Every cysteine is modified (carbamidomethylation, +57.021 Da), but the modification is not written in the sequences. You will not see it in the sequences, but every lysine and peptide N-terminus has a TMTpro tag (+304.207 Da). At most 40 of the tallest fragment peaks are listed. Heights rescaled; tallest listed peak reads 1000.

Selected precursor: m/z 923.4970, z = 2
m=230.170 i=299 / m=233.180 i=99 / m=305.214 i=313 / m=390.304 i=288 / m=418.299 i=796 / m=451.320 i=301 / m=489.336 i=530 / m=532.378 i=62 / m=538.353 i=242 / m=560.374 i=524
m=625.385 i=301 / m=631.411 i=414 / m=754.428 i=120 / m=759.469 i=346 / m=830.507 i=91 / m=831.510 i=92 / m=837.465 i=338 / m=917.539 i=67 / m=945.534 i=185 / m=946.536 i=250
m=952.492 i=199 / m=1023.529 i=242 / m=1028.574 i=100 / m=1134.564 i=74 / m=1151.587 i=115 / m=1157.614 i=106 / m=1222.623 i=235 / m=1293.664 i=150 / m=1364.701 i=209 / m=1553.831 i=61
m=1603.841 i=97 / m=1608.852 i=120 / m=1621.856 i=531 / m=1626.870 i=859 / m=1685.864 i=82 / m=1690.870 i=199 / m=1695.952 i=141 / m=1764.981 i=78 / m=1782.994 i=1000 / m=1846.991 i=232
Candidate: LAAAQADM[+15.9949]ESSK (0.99)
PTMs: oxidation on M8; Molecular formula: C65[13C]14H134N16[15N]4O27S; Theoretical neutral mass: 1844.9799 Da; Intensity explained: 61%; Source protein: Guanylate kinase (GUK1, Q16774); Protein positions: 149-160; Precursor neutral mass: 1844.979 Da
Annotated peaks:
mz,ion
305.214,tag ion
390.304,a1+
418.299,b1+
451.320,y1+
489.336,b2+
532.378,a3+
538.353,y2+
560.374,b3+
625.385,y3+
631.411,b4+
754.428,y4+
759.469,b5+
830.507,b6+
831.510,b6+ isotope
837.465,y5-CH4SO+
917.539,a7+
945.534,b7+
952.492,y6-CH4SO+
1023.529,y7-CH4SO+
1028.574,b8-CH4SO+
1151.587,y8-CH4SO+
1157.614,b9-CH4SO+
1222.623,y9-CH4SO+
1293.664,y10-CH4SO+
1364.701,y11-CH4SO+

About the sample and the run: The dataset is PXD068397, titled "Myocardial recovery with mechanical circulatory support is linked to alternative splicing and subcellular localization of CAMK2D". Derived from Homo sapiens. Protease for the digest: trypsin. Acquired on Q Exactive HF-X. Note that fragments of known charge are reported as if singly charged.